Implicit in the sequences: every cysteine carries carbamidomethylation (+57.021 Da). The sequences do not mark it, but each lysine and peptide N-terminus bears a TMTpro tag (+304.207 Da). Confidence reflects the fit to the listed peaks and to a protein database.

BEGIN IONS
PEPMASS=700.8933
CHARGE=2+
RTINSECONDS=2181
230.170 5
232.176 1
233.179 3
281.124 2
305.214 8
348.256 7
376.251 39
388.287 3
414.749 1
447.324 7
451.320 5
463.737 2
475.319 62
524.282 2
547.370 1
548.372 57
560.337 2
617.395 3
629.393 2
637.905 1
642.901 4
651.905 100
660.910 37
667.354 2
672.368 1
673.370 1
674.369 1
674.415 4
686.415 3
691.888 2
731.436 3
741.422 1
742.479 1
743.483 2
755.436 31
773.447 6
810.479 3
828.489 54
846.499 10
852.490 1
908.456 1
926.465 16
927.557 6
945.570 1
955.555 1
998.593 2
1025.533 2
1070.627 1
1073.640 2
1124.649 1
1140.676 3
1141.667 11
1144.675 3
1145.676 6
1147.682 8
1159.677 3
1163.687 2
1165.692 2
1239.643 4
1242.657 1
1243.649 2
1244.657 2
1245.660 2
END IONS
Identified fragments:
y1 451.320
y2 548.372
y6 926.465
y6²⁺ 463.737
y7 1025.533
b1 376.251
b2 475.319
b4 629.393
b5 686.415
y3-H3PO4 617.395
y4-H3PO4 674.415
y5-H3PO4 731.436
y6-H3PO4 828.489
y6-H2O 908.456
y6-H3PO4²⁺ 414.749
y7-H3PO4 927.557
b6-H3PO4 755.436
b7-H3PO4 852.490
a1 348.256
a2 447.324
parent-H3PO4²⁺ 651.905
parent-H2O²⁺ 691.888
whole tag 305.214
Rank 1: AVPGGS(ph)PK (very high)
Mods: phosphorylation on S6; Elemental formula: C47[13C]14H104N11[15N]4O19P; Calculated monoisotopic mass: 1399.7722 Da; Backbone bonds with an ion: 6 of 7; Species: Homo sapiens; Measured neutral mass: 1399.772 Da

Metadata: Taxon: Homo sapiens. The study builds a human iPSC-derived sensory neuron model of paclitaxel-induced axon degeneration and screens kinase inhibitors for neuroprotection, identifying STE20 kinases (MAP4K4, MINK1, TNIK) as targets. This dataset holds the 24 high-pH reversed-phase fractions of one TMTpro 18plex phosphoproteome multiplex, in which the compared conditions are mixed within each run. Experimental condition: run type: fraction series; extract: Fe-NTA phosphopeptide enrichment; fraction: 13. Digestion protease: trypsin. Instrument: Orbitrap Ascend; fragmentation: HCD.